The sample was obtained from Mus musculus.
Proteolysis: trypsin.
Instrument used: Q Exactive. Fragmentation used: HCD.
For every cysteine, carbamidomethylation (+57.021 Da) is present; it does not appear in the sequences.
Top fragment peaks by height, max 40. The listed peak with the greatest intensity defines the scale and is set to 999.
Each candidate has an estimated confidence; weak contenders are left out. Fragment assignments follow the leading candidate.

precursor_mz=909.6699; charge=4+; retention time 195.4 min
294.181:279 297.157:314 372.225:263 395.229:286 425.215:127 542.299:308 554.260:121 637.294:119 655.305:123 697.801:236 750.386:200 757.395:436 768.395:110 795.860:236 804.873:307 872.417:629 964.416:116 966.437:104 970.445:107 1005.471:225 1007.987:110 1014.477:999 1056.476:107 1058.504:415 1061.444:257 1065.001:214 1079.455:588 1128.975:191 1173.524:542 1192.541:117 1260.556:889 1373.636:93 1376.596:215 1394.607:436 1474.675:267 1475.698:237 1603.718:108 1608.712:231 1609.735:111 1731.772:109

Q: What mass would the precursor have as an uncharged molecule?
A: Taking the proton mass 1.00728 off the m/z and then multiplying by 4 gives 3634.650 Da.

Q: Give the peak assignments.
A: 294.18 -> y(2) +FK, 395.23 -> y(3) +T, 542.30 -> y(4) +F, 757.40 -> y(6) +SQ, 872.42 -> y(7) +D, 1058.50 -> y(8) +W, 1173.52 -> y(9) +D, 1260.56 -> y(10) +S, 1373.64 -> y(11) +L, 1474.68 -> y(12) +T, 1603.72 -> y(13) +E, 1731.77 -> y(14) +Q, 1014.48 -> y(17)++ +PAQ, 1065.00 -> y(18)++ +T, 964.42 -> b(8), 1079.46 -> b(9) +D, 1192.54 -> b(10) +L, 1394.61 -> b(12) +SD, 697.80 -> b(12)++, 1608.71 -> b(14) +LT, 804.87 -> b(14)++, 1005.47 -> y(17)-H2O++, 1056.48 -> y(18)-NH3++, 1061.44 -> b(9)-H2O, 1376.60 -> b(12)-H2O, 795.86 -> b(14)-H2O++, 297.16 -> internal PAQ, 425.22 -> internal PAQQ, 554.26 -> internal PAQQE, 655.31 -> internal PAQQET

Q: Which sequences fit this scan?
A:
1. EALKDEYDDLSDLTPAQQETLSDWDSQFTFK - secure

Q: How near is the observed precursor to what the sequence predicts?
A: The calculated m/z comes out at 909.6692, for an error of +0.8 ppm.

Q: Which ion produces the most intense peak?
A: It is y(17)++ at m/z 1014.477: the last 17 residues (PAQQETLSDWDSQFTFK), charge 2+.

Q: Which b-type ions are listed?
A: b8, b9, b10, b12 and b14.

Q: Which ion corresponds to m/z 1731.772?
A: That's y(14) at m/z 1731.772, in other words the last 14 residues (QETLSDWDSQFTFK), charge 1+.